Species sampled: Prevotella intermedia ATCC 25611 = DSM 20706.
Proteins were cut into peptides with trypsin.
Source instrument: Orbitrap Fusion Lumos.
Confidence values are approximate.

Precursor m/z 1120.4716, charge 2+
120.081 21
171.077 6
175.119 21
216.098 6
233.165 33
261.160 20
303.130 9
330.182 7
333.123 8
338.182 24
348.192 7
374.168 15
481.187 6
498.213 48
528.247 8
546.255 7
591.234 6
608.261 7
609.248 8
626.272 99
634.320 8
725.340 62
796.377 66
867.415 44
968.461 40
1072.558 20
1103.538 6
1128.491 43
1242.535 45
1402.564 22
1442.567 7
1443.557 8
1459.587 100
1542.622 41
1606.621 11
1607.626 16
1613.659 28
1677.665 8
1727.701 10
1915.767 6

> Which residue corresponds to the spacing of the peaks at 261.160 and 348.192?
The interval measures 87.032 and matches serine (S), residue mass 87.032.

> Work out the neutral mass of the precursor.
From (m/z − 1.00728) × 2 we get 2238.929 Da.

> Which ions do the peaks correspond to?
- 175.119: y(1)
- 338.182: y(2)
- 498.213: y(3)
- 626.272: y(4)
- 725.340: y(5)
- 796.377: y(6)
- 867.415: y(7)
- 968.461: y(8)
- 1128.491: y(9)
- 1242.535: y(10)
- 1402.564: y(11)
- 1459.587: y(12)
- 1606.621: y(13)
- 1677.665: y(14)
- 261.160: b(2)
- 348.192: b(3)
- 634.320: b(6)
- 481.187: y(3)-NH3
- 608.261: y(4)-H2O
- 609.248: y(4)-NH3
- 1442.567: y(12)-NH3
- 1542.622: y(13)-CH4SO
- 1613.659: y(14)-CH4SO
- 1727.701: y(15)-CH4SO
- 330.182: b(3)-H2O
- 546.255: b(5)-NH3
- 233.165: a(2)
- 216.098: TN internal
- 303.130: STN internal
- 333.123: NAM[Oxidation] internal
- 374.168: STNA internal
- 120.081: Imm-F
- 1607.626: y(13) M+1

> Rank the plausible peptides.
FLSTNAM[Oxidation]GC[Carbamidomethyl]NC[Carbamidomethyl]TAAVQC[Carbamidomethyl]YR
How sure: 99%

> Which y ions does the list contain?
y1, y2, y3, y4, y5, y6, y7, y8, y9, y10, y11, y12, y13 and y14.

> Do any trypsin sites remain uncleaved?
None.

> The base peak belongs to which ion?
m/z: 1459.587 | Ion: y(12) | Description: the last 12 residues (GCNCTAAVQCYR), charge 1+